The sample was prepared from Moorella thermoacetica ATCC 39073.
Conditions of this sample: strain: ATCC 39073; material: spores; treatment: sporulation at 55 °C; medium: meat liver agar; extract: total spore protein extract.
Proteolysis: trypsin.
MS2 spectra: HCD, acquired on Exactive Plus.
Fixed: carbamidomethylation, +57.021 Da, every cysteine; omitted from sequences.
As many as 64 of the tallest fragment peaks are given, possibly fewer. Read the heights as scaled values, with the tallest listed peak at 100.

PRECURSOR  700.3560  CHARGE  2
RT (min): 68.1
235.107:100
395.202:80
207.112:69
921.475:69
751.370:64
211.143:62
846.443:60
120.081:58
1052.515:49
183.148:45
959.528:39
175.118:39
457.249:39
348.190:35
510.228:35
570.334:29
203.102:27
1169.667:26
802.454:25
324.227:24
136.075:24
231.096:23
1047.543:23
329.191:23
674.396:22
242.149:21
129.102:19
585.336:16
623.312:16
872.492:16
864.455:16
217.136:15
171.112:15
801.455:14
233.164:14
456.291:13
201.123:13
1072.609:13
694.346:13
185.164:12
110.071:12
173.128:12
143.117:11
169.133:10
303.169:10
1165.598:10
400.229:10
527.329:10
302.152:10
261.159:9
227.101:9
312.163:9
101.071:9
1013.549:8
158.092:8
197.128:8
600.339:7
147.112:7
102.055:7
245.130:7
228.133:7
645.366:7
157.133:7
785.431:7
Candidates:
  SFIMGLGALDGYR | firm, 99%
Formula: C63H98N16O18S; Theoretical neutral mass: 1398.6966 Da; Matched intensity: 56%; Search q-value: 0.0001; Order not fixed by the main ion series: S1-F2, G11-Y12
Fragment matches: 235.107: b2, 395.202: y3, 207.112: a2, 921.475: y9, 751.370: y7, 846.443: y8-H2O, 120.081: Imm-F, 1052.515: y10, 175.118: y1, 348.190: b3, 510.228: y4, 136.075: Imm-Y, 242.149: internal-LGA, 623.312: y5, 864.455: y8, 217.136: internal-IM-CO, 171.112: internal-GL, 233.164: internal-FI-CO, 694.346: y6, 143.117: internal-GL-CO, 1165.598: y11, 302.152: internal-IMG, 261.159: internal-FI, 158.092: y1-NH3, 245.130: internal-IM, 228.133: internal-GLG
Likely interfering peptide: EALARPDLFNAVQFAPAIR, 3+, precursor 700.39. Ions: 456.291: y4, 527.329: y5, 674.396: y6, 802.454: y7